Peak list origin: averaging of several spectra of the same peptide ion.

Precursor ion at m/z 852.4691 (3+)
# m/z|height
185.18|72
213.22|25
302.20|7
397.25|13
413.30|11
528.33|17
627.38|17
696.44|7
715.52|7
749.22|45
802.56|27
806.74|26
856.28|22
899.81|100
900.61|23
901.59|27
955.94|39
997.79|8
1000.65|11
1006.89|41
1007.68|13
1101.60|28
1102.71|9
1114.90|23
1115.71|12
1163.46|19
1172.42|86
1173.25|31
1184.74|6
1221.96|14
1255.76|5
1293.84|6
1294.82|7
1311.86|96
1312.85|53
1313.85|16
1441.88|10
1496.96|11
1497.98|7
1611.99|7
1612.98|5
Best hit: IVDDTTISVDGKPITVVSSRDPLK, probability 99%
Modified residues: none | Elemental formula: C111H191N29O39 | Calculated mass: 2554.3854 Da | Backbone bonds with an ion: 15 of 23
Ion assignments: 185.18 is a2; 213.22 is b2; 627.38 is b6-H2O; 715.52 is y6; 749.22 is y14^2; 802.56 is y7; 806.74 is y15^2; 856.28 is y16^2; 899.81 is y17^2; 901.59 is y8; 955.94 is y18^2; 997.79 is y19-H2O^2; 1000.65 is y9; 1006.89 is y19^2; 1101.60 is y10; 1102.71 is y10 isotope; 1114.90 is y21^2; 1163.46 is y22-H2O^2; 1172.42 is y22^2; 1221.96 is y23^2; 1293.84 is y12-H2O; 1294.82 is y12-NH3; 1311.86 is y12; 1312.85 is y12 isotope; 1496.96 is y14; 1497.98 is y14 isotope; 1611.99 is y15; 1612.98 is y15 isotope

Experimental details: Species: Zea mays. For these spectra the fragmentation method was HCD. Fragment masses are of low resolution, good to about 0.5 m/z.